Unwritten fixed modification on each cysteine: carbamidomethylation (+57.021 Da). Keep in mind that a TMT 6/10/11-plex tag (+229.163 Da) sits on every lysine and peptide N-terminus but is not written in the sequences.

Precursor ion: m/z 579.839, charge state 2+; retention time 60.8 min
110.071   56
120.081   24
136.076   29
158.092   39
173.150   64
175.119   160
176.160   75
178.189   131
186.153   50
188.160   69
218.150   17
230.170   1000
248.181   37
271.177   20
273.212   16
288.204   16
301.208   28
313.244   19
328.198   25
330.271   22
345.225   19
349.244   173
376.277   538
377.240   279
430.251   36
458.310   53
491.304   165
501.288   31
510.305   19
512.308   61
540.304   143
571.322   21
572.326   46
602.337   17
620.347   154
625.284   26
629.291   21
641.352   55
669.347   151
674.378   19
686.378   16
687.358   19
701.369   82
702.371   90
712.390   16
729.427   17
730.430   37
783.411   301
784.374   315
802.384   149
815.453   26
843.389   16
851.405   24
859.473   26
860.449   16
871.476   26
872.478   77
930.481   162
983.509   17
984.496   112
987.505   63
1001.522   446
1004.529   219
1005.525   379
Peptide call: AEAAELGLR
Chance of being right: 90%
Formula: C47[13C]4H88N13[15N]O16 | Calculated monoisotopic mass: 1157.6607 Da | Share of listed intensity explained: 25% | Cleavages seen: 8 of 8 | From protein: Rootletin (CROCC, Q5TZA2) | Residues: 1396-1404 | Taxon: Homo sapiens | Precursor neutral mass: 1157.663 Da | Order taken from the database: none
Ion assignments:
110.071   56 "?"
120.081   24 "?"
136.076   29 "?"
158.092   39 "y1-NH3"
173.150   64 "?"
175.119   160 "y1"
176.160   75 "?"
178.189   131 "?"
186.153   50 "?"
188.160   69 "?"
218.150   17 "?"
230.170   1000 "tag ion"
248.181   37 "?"
271.177   20 "y2-NH3"
273.212   16 "a1"
288.204   16 "y2"
301.208   28 "b1"
313.244   19 "?"
328.198   25 "y3-NH3"
330.271   22 "?"
345.225   19 "y3"
349.244   173 "?"
376.277   538 "?"
377.240   279 "?"
430.251   36 "b2"
458.310   53 "y4"
491.304   165 "?"
501.288   31 "b3"
510.305   19 "?"
512.308   61 "?"
540.304   143 "?"
571.322   21 "parent-NH3^2+"
572.326   46 "b4"
602.337   17 "?"
620.347   154 "?"
625.284   26 "?"
629.291   21 "?"
641.352   55 "?"
669.347   151 "?"
674.378   19 "?"
686.378   16 "?"
687.358   19 "?"
701.369   82 "b5"
702.371   90 "?"
712.390   16 "?"
729.427   17 "y7"
730.430   37 "?"
783.411   301 "?"
784.374   315 "?"
802.384   149 "?"
815.453   26 "?"
843.389   16 "?"
851.405   24 "?"
859.473   26 "?"
860.449   16 "?"
871.476   26 "b7"
872.478   77 "?"
930.481   162 "?"
983.509   17 "?"
984.496   112 "?"
987.505   63 "?"
1001.522   446 "?"
1004.529   219 "?"
1005.525   379 "?"

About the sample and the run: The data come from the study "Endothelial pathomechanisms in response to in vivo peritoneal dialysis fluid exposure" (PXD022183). The sample comes from Homo sapiens. Digestion of the proteins employed trypsin. Fragmentation: HCD; instrument: Q Exactive.